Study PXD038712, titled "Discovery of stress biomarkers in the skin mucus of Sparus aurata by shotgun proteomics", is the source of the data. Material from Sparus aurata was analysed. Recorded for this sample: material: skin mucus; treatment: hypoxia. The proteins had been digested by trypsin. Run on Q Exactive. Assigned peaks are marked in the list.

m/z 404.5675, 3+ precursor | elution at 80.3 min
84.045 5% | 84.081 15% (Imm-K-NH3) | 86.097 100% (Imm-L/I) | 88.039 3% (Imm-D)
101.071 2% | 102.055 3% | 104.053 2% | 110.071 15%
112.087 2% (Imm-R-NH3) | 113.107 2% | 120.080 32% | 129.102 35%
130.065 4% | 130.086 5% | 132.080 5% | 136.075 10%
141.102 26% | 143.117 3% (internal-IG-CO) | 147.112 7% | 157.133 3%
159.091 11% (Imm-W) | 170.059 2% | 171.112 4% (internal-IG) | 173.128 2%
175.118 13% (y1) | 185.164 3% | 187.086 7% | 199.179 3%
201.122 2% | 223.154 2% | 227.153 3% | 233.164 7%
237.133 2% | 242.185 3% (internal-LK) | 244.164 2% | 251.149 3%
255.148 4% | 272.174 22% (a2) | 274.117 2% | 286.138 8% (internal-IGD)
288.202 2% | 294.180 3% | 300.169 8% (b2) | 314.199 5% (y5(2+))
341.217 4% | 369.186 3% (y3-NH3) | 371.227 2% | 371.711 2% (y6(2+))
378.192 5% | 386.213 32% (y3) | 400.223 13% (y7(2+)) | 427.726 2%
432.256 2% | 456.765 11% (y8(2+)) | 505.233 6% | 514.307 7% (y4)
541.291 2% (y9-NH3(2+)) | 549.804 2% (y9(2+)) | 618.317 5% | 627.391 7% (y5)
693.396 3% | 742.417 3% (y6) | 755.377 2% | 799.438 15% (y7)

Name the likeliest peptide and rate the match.
LWIGDLKPNR
Confidence: 99%

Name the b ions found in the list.
b2.